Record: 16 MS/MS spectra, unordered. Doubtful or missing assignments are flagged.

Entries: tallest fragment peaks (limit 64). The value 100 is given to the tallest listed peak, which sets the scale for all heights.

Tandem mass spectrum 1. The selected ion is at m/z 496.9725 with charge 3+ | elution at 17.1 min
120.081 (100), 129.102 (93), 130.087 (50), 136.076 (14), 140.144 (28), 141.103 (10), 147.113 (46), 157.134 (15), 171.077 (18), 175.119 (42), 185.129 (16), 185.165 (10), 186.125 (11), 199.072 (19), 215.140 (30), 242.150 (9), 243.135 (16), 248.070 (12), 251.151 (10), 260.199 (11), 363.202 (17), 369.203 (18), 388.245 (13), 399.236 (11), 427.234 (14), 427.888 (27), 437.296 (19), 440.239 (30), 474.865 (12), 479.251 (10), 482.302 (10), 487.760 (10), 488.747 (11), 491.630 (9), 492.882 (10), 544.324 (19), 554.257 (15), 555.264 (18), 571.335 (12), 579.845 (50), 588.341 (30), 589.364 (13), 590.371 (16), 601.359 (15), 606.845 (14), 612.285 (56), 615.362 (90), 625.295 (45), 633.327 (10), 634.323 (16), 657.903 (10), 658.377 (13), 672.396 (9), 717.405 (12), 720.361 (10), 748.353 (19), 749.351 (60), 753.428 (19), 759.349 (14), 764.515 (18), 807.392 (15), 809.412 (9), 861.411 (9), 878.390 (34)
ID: VLRPLK(+57.02)HGEAALK (toss-up) or (+57.02)-VLRPLKHGEAALK (long shot)
Neutral mass: 1487.896 Da
Peak assignments for the leading candidate: 129.102: y1-H2O | 615.362: b11^2 | 579.845: b10^2 | 130.087: y1-NH3 | 147.113: y1 | 588.341: y6 | 544.324: b9^2 | 764.515: b6 | 363.202: y7^2 | 606.845: b11-NH3^2 | 571.335: b10-NH3^2 | 260.199: y2 | 185.165: a2

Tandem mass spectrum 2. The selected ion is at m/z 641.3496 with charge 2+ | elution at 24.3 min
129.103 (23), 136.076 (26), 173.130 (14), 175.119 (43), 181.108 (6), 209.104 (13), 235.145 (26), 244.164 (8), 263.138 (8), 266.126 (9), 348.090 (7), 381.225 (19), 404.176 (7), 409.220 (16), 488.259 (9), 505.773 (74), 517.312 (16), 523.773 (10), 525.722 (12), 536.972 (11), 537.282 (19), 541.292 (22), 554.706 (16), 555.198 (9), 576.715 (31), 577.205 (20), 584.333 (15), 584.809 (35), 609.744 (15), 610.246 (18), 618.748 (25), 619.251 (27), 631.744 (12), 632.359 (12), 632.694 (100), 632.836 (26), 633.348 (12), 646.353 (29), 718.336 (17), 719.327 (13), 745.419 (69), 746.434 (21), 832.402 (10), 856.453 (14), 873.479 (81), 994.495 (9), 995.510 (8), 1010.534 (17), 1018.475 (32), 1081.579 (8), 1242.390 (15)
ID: LSAHQVQ(+0.98)QTLR (very likely) or LSAHQVQQ(+0.98)TLR (long shot)
Mods: deamidation on Q7
Precursor mass error: +0.7 ppm
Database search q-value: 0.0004
Neutral mass: 1280.685 Da
Peak assignments for the leading candidate: 873.479: y7 | 505.773: y8^2 | 745.419: y6 | 175.119: y1 | 584.809: y10^2 | 646.353: y5 | 632.836: p-NH3^2 | 541.292: y9^2 | 537.282: b5 | 381.225: a4 | 1010.534: y8 | 409.220: b4 | 517.312: y4 | 173.130: a2 | 856.453: y7-NH3 | 209.104: int(AH) | 994.495: b9 | 266.126: int(HQ) | 1081.579: y9 | 244.164: a3 | 181.108: int(AH-CO)

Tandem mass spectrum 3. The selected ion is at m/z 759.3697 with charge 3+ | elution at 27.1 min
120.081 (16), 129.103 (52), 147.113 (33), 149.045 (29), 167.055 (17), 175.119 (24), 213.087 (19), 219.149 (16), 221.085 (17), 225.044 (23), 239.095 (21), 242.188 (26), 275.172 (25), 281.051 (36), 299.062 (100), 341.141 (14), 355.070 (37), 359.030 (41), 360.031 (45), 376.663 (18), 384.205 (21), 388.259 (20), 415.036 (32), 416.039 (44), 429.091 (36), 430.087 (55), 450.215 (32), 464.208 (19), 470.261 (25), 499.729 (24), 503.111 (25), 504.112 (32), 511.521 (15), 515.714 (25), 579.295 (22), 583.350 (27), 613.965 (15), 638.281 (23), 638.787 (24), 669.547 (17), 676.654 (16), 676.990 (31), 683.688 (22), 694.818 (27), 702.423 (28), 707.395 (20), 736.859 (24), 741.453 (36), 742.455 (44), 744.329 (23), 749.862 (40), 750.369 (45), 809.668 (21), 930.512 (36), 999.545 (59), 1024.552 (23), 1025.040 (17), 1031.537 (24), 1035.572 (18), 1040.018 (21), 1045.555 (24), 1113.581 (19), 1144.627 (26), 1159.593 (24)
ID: FVHGGEYHAYNPDVVNSLQK as its M+2 isotope (very likely)
Mods: none
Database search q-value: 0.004
Neutral mass: 2275.087 Da (M+2 peak)
Peak assignments: 999.545: y9 | 129.103: y1-H2O | 147.113: y1 | 676.990: y18^3+i | 275.172: y2 | 638.787: b11^2+i | 499.729: b9^2 | 744.329: b13^2 | 638.281: b11^2 | 384.205: b3 | 388.259: y3 | 1113.581: y10 | 464.208: b8^2 | 120.081: Imm-F | 676.654: y18^3 | 219.149: a2

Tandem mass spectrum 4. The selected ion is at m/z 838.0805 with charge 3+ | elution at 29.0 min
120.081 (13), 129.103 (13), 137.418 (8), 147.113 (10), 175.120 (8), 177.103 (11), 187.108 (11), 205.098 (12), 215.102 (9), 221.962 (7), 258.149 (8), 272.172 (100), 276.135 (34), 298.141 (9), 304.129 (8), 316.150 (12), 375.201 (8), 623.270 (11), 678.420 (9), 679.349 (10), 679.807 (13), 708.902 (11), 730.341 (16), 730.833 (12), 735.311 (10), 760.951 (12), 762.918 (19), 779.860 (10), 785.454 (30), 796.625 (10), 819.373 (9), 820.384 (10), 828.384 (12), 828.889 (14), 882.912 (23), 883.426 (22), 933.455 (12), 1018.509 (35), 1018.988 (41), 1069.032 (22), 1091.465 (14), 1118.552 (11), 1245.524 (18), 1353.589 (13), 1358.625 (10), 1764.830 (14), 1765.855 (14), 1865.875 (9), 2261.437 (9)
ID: GFAVTPPELTKEDERYPGHDPR as its M+1 isotope (very likely)
Mods: none
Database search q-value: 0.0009
Neutral mass: 2511.220 Da (M+1 peak)
Peak assignments: 272.172: y2 | 1018.509: y17^2 | 276.135: b3 | 1069.032: y18^2 | 1353.589: y11-NH3 | 120.081: Imm-F | 205.098: b2 | 1118.552: y19^2 | 177.103: a2 | 375.201: b4 | 175.120: y1

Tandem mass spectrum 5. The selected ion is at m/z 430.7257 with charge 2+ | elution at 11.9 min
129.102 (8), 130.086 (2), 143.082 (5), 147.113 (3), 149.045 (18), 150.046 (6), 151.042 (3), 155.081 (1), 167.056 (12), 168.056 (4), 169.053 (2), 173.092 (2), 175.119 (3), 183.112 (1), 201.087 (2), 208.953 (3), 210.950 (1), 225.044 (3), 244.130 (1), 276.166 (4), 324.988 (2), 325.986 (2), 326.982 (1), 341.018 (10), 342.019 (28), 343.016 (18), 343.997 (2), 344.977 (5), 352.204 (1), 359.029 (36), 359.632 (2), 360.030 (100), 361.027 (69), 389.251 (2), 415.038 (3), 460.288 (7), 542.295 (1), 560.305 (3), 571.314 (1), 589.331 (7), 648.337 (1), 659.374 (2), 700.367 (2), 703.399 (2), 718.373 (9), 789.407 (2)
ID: AAEQ(+0.98)AITR (very likely)
Mods: deamidation on Q4
Precursor mass error: -3.6 ppm
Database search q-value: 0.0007
Neutral mass: 859.437 Da
Peak assignments: 718.373: y6 | 589.331: y5 | 460.288: y4 | 143.082: b2 | 276.166: y2 | 175.119: y1 | 389.251: y3 | 789.407: y7 | 700.367: y6-H2O | 244.130: a3

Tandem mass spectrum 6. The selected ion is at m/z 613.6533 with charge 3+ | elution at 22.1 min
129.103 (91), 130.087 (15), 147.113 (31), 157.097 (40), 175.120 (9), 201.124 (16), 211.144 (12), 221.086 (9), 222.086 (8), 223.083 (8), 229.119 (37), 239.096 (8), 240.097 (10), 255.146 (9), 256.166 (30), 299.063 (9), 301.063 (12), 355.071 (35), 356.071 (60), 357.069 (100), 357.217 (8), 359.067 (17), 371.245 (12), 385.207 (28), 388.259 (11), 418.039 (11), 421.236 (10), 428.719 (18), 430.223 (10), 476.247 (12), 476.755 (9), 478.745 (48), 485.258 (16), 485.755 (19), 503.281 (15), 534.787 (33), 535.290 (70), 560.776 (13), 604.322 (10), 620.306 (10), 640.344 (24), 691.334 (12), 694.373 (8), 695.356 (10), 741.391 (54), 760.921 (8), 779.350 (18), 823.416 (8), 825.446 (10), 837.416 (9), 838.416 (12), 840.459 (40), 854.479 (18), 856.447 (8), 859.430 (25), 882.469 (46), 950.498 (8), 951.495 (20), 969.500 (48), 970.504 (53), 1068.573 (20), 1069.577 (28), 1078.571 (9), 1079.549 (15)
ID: STETRPPLPPAAGGTETR as its M+1 isotope (very likely)
Mods: none
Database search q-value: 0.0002
Neutral mass: 1837.938 Da (M+1 peak)
Peak assignments: 535.290: y11^2 | 478.745: y10^2 | 882.469: b8 | 1069.577: y11 | 859.430: y9 | 854.479: a8 | 691.334: y7 | 825.446: y16^2 | 620.306: y6 | 430.223: y9^2 | 175.120: y1 | 823.416: b17-H2O^2 | 760.921: y15^2

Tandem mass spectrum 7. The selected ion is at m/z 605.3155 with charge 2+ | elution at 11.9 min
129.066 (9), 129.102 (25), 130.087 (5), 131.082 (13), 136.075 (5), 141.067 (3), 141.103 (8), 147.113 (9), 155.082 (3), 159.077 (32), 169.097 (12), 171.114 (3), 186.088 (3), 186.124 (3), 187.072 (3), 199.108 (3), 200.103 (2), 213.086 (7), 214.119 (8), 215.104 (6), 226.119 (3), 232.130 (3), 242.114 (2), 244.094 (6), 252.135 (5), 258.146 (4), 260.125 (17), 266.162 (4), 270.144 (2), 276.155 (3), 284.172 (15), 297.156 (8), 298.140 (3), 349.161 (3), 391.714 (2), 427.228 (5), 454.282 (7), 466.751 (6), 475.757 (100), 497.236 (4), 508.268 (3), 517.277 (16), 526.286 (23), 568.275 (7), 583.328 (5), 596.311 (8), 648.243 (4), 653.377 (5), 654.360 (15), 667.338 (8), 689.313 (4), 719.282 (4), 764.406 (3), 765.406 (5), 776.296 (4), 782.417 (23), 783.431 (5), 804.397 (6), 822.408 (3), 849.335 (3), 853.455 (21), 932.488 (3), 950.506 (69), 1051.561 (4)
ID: SATPAQAQ(+0.98)AVHK (very likely) or SATPAQ(+0.98)AQAVHK (long shot)
Mods: deamidation on Q8
Precursor mass error: +1.2 ppm
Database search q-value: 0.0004
Neutral mass: 1208.616 Da
Peak assignments for the leading candidate: 475.757: y9^2 | 950.506: y9 | 159.077: b2 | 129.102: y1-H2O | 526.286: y10^2 | 782.417: y7 | 853.455: y8 | 260.125: b3 | 517.277: y10-H2O^2 | 284.172: y2 | 654.360: y6 | 131.082: a2 | 169.097: int(PA) | 147.113: y1 | 141.103: int(PA-CO) | 596.311: p-H2O^2 | 297.156: int(PAQ) | 568.275: int(PAQAQ(+0.98)A) | 454.282: y4 | 130.087: y1-NH3 | 583.328: y5 | 252.135: int(ATP-H2O) | 427.228: y8^2 | 266.162: y2-H2O | 1051.561: y10 | 497.236: int(PAQAQ(+0.98)) | 141.067: b2-H2O | 232.130: a3 | 199.108: int(TP) | 171.114: int(AV) | 391.714: y7^2 | 270.144: int(ATP) | 242.114: b3-H2O | 200.103: int(AQ)

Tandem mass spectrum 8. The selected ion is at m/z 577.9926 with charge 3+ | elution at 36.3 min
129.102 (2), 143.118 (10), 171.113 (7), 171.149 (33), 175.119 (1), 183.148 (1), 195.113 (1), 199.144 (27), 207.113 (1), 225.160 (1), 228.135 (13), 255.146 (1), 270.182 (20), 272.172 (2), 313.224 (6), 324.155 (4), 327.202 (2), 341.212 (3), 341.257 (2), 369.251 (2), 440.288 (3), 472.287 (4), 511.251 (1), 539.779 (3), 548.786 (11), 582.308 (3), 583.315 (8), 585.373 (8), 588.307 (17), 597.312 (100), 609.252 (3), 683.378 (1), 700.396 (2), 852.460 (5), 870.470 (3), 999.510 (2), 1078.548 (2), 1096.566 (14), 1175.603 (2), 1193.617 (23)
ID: LNLKSPVFSQNQTVR as its M+1 isotope (toss-up)
Neutral mass: 1730.956 Da (M+1 peak)
Peak assignments: 588.307: y10^2 | 228.135: b2 | 313.224: a3 | 341.212: b3 | 539.779: y9^2 | 1175.603: y10 | 327.202: b6^2 | 1078.548: y9 | 175.119: y1

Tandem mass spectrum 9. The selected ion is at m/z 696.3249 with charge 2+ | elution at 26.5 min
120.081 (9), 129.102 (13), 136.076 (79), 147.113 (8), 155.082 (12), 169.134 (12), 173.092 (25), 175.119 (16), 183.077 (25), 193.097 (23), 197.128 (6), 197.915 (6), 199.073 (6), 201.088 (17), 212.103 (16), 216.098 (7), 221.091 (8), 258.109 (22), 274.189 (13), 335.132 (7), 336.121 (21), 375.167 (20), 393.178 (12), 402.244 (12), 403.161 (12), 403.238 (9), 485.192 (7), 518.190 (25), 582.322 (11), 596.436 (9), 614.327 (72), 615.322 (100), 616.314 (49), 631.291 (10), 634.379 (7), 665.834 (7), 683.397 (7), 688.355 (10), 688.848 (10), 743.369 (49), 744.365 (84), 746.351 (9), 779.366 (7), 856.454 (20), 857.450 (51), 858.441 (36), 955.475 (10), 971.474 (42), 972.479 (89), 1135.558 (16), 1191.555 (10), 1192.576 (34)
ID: EAGYDIEPN(+0.98)QVR (likely) or EAGYDIEPNQ(+0.98)VR (long shot)
Neutral mass: 1390.635 Da
Peak assignments for the leading candidate: 136.076: Imm-Y | 614.327: y5 | 743.369: y6 | 971.474: y8 | 518.190: b5-H2O | 183.077: b2-H2O | 173.092: a2 | 258.109: b3 | 336.121: int(GYD) | 856.454: y7 | 201.088: b2 | 175.119: y1 | 274.189: y2 | 403.161: b4-H2O | 402.244: y3 | 1191.555: y10

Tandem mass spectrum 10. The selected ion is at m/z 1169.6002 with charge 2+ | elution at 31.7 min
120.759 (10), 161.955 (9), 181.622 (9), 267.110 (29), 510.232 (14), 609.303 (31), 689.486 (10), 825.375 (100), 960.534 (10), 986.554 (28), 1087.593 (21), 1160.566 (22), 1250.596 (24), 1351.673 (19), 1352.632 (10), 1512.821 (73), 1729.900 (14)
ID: HESGVVTDPQTVTPATTLQEVK as its M+1 isotope (very likely)
Mods: none
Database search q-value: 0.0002
Neutral mass: 2337.186 Da (M+1 peak)
Peak assignments: 825.375: b8 | 1512.821: y14 | 609.303: b6 | 267.110: b2 | 986.554: y9 | 1250.596: b12 | 1160.566: p-NH3^2 | 1087.593: y10 | 1351.673: b13 | 510.232: b5

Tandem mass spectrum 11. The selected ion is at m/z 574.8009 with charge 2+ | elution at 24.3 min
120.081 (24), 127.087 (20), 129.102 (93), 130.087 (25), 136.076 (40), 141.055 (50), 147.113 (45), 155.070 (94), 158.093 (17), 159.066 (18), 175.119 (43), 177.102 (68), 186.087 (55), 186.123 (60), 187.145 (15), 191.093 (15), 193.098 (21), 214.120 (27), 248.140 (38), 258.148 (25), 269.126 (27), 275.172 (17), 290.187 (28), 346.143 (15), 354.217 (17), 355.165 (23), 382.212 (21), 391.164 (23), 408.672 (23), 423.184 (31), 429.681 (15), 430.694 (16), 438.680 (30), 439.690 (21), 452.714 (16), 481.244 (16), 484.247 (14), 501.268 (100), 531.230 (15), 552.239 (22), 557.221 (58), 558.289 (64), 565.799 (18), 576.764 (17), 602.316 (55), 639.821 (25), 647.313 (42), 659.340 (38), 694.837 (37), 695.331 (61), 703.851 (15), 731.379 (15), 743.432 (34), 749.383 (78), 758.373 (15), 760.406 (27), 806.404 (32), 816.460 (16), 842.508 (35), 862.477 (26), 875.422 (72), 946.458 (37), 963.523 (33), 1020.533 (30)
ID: (+57.02)-AGTLFTPEQK (very likely)
Mods: carbamidomethylation on the N-terminus
Precursor mass error: -0.1 ppm
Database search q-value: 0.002
Neutral mass: 1147.587 Da
Peak assignments: 501.268: y4 | 129.102: y1-H2O | 749.383: y6 | 186.087: b2 | 602.316: y5 | 147.113: y1 | 963.523: y8 | 1020.533: y9 | 269.126: b3-H2O | 862.477: y7 | 130.087: y1-NH3 | 258.148: y2-NH3 | 120.081: Imm-F | 355.165: int(PEQ) | 382.212: b4-H2O | 565.799: p-H2O^2 | 158.093: a2 | 275.172: y2 | 731.379: y6-H2O | 484.247: y4-NH3

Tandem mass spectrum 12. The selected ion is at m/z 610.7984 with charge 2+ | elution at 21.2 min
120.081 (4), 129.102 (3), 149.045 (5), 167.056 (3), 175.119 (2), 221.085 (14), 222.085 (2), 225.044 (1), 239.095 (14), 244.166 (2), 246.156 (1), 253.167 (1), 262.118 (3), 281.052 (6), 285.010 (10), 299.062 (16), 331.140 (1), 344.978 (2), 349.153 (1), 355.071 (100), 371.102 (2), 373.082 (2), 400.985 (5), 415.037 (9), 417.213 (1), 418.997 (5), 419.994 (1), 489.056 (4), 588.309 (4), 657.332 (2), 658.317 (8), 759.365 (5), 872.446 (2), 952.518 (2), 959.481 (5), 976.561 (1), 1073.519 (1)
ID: FNSLTPEQQ(+0.98)R (toss-up) or FNSLTPEQ(+0.98)QR (toss-up)
Neutral mass: 1219.582 Da
Peak assignments for the leading candidate: 658.317: y5 | 759.365: y6 | 959.481: y8 | 120.081: Imm-F | 262.118: b2 | 175.119: y1 | 872.446: y7 | 349.153: b3 | 1073.519: y9 | 331.140: b3-H2O

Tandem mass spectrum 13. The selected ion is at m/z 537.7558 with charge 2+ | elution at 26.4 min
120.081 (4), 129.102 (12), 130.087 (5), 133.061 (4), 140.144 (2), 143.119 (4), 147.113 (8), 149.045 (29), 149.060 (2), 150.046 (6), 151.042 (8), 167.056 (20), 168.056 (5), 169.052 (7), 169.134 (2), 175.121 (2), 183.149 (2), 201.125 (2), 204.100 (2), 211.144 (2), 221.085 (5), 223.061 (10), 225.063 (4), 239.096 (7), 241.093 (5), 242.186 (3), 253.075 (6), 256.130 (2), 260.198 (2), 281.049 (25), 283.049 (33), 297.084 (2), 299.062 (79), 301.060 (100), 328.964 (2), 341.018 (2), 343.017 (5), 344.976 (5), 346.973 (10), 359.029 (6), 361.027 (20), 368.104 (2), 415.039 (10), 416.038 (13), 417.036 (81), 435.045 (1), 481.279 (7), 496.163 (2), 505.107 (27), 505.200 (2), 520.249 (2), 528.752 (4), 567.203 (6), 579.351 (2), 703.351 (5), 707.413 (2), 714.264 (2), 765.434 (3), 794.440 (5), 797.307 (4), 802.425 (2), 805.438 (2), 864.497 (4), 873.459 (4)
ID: C(+39.99)HSQAFTLK (toss-up)
Neutral mass: 1073.497 Da
Peak assignments: 129.102: y1-H2O | 147.113: y1 | 253.075: a2 | 567.203: b5 | 130.087: y1-NH3 | 794.440: y7 | 528.752: p-H2O^2 | 797.307: b7-H2O | 120.081: Imm-F | 242.186: y2-H2O | 496.163: b4 | 260.198: y2 | 368.104: b3 | 579.351: y5 | 714.264: b6 | 707.413: y6

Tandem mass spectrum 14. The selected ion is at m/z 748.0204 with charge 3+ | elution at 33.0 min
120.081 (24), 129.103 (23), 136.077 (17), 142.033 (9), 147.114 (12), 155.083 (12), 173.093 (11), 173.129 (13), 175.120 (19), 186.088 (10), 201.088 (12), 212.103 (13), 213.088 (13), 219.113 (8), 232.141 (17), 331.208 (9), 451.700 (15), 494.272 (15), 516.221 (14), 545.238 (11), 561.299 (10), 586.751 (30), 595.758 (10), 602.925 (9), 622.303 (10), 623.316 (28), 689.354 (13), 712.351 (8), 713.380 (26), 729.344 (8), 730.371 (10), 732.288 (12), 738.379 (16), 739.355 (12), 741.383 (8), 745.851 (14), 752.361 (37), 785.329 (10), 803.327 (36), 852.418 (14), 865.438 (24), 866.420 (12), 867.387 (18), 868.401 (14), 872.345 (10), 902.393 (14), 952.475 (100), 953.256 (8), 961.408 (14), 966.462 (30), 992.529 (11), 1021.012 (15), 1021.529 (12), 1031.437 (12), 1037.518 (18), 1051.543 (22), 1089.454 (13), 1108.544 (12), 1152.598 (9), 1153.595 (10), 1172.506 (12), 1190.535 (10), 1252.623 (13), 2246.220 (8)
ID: FASTHGDSSAQTVSLEEYVGR as its M+1 isotope (near certain)
Mods: none
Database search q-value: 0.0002
Neutral mass: 2241.039 Da (M+1 peak)
Peak assignments: 952.475: y8 | 752.361: y6 | 803.327: b8 | 586.751: b12-H2O^2 | 623.316: y5 | 120.081: Imm-F | 865.438: y7 | 1051.543: y9 | 175.120: y1 | 136.077: Imm-Y | 232.141: y2 | 494.272: y4 | 961.408: b10 | 1089.454: b11 | 1172.506: b12-H2O | 545.238: b11^2 | 785.329: b8-H2O | 872.345: b9-H2O | 595.758: b12^2 | 1153.595: y10+i | 1152.598: y10 | 331.208: y3 | 219.113: b2

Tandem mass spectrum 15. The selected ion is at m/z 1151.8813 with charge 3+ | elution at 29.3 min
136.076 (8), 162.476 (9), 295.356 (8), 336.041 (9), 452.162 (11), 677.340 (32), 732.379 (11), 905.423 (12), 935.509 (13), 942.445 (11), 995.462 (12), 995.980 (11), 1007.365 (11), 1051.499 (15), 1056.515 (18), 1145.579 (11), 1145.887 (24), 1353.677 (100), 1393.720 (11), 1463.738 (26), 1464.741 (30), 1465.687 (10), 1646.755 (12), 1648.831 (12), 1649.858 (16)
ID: IYRPEIYNANSAAGQC(+57.02)YQPSLNNQDHSLTK as its M+1 isotope (toss-up)
Neutral mass: 3452.622 Da (M+1 peak)
Peak assignments: 1353.677: y12 | 677.340: y12^2 | 1464.741: y13-NH3 | 1463.738: b13 | 1145.887: p-NH3^3 | 1056.515: y9 | 935.509: b7 | 995.462: y17^2 | 1648.831: b15 | 452.162: int(QC(+57.02)Y) | 732.379: b13^2 | 942.445: y8 | 136.076: Imm-Y

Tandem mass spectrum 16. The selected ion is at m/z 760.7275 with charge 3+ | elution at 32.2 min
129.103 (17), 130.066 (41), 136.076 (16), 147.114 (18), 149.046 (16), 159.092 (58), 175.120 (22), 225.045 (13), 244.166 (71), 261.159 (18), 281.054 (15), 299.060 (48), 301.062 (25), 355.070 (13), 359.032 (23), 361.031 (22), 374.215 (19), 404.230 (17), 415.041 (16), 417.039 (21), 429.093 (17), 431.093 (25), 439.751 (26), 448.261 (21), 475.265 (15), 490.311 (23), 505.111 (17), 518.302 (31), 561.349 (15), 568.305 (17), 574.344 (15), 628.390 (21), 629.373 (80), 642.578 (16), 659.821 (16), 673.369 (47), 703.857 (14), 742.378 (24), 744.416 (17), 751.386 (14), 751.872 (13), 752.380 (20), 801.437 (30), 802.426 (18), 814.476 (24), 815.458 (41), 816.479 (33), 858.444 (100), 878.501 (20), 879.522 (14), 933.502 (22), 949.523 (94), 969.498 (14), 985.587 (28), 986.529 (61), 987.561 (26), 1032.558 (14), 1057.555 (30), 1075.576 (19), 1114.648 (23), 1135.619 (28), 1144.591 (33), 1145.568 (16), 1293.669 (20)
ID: RPPSVQAAAAWSAQGGAGLEAGAR as its M+1 isotope (very likely)
Mods: none
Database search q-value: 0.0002
Neutral mass: 2279.161 Da (M+1 peak)
Peak assignments: 858.444: y10 | 949.523: b10 | 159.092: Imm-W | 673.369: y7 | 1144.591: y13 | 801.437: y9 | 1057.555: y12 | 1135.619: b11 | 439.751: b9^2 | 175.120: y1 | 878.501: b9 | 1293.669: b13 | 374.215: y4 | 404.230: b8^2 | 744.416: y8 | 568.305: b11^2 | 475.265: b10^2 | 969.498: y11-NH3

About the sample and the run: Peptides were generated by digestion with trypsin. Instrument = LTQ Orbitrap Elite; fragmentation = HCD.